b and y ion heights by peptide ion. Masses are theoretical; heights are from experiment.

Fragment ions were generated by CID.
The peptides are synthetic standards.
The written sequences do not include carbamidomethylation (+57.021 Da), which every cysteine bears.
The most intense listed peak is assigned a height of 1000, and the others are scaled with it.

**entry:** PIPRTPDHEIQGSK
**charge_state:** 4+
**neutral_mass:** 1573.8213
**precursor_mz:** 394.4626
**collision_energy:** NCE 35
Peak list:
146.087; I=1 = y3++
147.113; I=6 = y1
210.116; I=2 = y4++
211.144; I=53 = b2
232.653; I=1 = b4++
234.145; I=3 = y2
266.658; I=4 = y5++
266.808; I=4 = y7+++
283.176; I=2 = b5++
291.166; I=20 = y3
305.151; I=1 = y8+++
305.500; I=14 = b8+++
331.179; I=4 = y6++
337.502; I=2 = y9+++
348.514; I=35 = b9+++
371.184; I=5 = y10+++
386.208; I=41 = b10+++
399.709; I=19 = y7++
419.225; I=31 = y4
423.218; I=3 = y11+++
428.895; I=18 = b11+++
447.902; I=8 = b12+++
455.569; I=1000 = y12+++
457.746; I=40 = b8++
476.913; I=12 = b13+++
493.263; I=65 = y13+++
505.749; I=7 = y9++
522.267; I=54 = b9++
532.309; I=26 = y5
556.273; I=4 = y10++
565.346; I=2 = b5
578.809; I=9 = b10++
634.323; I=1 = y11++
642.838; I=2 = b11++
661.352; I=14 = y6
662.398; I=7 = b6
671.349; I=6 = b12++
682.849; I=1 = y12++
714.865; I=1 = b13++
777.425; I=2 = b7
798.410; I=1 = y7
914.484; I=1 = b8

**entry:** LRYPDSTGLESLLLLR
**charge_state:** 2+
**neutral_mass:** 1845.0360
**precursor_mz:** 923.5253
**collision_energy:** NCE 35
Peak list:
270.192; I=33 = b2
288.203; I=11 = y2
401.287; I=27 = y3
433.256; I=38 = b3
445.722; I=5 = b8++
502.264; I=10 = b9++
507.321; I=3 = y9++
514.371; I=25 = y4
530.309; I=7 = b4
566.785; I=7 = b10++
601.361; I=40 = y11++
610.301; I=34 = b11++
627.455; I=28 = y5
645.336; I=816 = b5
658.875; I=14 = y12++
666.843; I=16 = b12++
707.401; I=40 = y13++
714.487; I=258 = y6
723.385; I=38 = b13++
732.367; I=21 = b6
779.927; I=37 = b14++
788.933; I=48 = y14++
833.415; I=18 = b7
836.469; I=10 = b15++
843.530; I=60 = y7
866.983; I=25 = y15++
890.437; I=37 = b8
956.614; I=28 = y8
1003.521; I=31 = b9
1013.635; I=127 = y9
1114.683; I=90 = y10
1132.563; I=160 = b10
1201.715; I=1000 = y11
1219.595; I=26 = b11
1316.742; I=48 = y12
1332.679; I=49 = b12
1413.795; I=238 = y13
1445.763; I=63 = b13
1558.848; I=56 = b14
1576.858; I=128 = y14
1671.932; I=87 = b15

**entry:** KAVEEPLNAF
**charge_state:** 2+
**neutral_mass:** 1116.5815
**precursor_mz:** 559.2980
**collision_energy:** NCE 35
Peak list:
166.086; I=102 = y1
200.139; I=10 = b2
237.123; I=131 = y2
279.150; I=4 = b5++
299.208; I=51 = b3
351.166; I=62 = y3
384.219; I=10 = b7++
428.250; I=133 = b4
441.240; I=202 = b8++
464.250; I=18 = y4
476.759; I=1000 = b9++
557.293; I=1 = b5
561.303; I=1 = y5
654.346; I=26 = b6
690.346; I=131 = y6
767.430; I=194 = b7
819.388; I=42 = y7
881.473; I=376 = b8
918.457; I=12 = y8
952.510; I=522 = b9
989.494; I=7 = y9

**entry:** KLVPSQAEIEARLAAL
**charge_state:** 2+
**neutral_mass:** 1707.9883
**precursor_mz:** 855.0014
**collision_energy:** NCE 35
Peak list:
242.186; I=2 = b2
274.176; I=1 = y3
341.255; I=132 = b3
387.260; I=2 = y4
427.243; I=2 = b8++
438.307; I=8 = b4
493.287; I=2 = y9++
525.340; I=8 = b5
528.806; I=3 = y10++
543.361; I=30 = y5
548.306; I=24 = b10++
583.824; I=65 = b11++
614.398; I=181 = y6
636.351; I=12 = y12++
653.398; I=40 = b6
661.875; I=35 = b12++
684.878; I=127 = y13++
718.417; I=37 = b13++
724.435; I=78 = b7
734.412; I=154 = y14++
743.441; I=95 = y7
753.936; I=157 = b14++
789.454; I=254 = b15++
790.954; I=29 = y15++
856.525; I=10 = y8
966.562; I=31 = b9
985.568; I=85 = y9
1056.605; I=119 = y10
1095.604; I=109 = b10
1166.642; I=45 = b11
1184.663; I=32 = y11
1271.695; I=43 = y12
1322.743; I=5 = b12
1368.748; I=1000 = y13
1435.827; I=1 = b13
1467.817; I=67 = y14
1506.864; I=1 = b14
1580.901; I=26 = y15

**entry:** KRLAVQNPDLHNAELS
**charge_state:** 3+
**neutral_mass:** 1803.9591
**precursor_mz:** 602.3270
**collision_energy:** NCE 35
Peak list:
219.134; I=65 = y2
235.166; I=1 = b4++
284.700; I=7 = b5++
285.203; I=7 = b2
335.661; I=1 = y6++
348.729; I=41 = b6++
392.203; I=5 = y7++
405.751; I=98 = b7++
419.214; I=2 = y4
449.717; I=3 = y8++
454.277; I=10 = b8++
469.325; I=4 = b4
498.243; I=66 = y9++
511.791; I=111 = b9++
533.257; I=8 = y5
619.294; I=2 = y11++
636.862; I=77 = b11++
670.315; I=11 = y6
693.884; I=55 = b12++
696.452; I=33 = b6
729.402; I=200 = b13++
760.889; I=10 = y14++
783.400; I=38 = y7
793.924; I=1000 = b14++
810.494; I=65 = b7
838.939; I=28 = y15++
850.466; I=469 = b15++
898.427; I=5 = y8
995.479; I=68 = y9
1022.574; I=12 = b9
1109.522; I=20 = y10
1135.658; I=3 = b10
1237.581; I=1 = y11
1272.717; I=1 = b11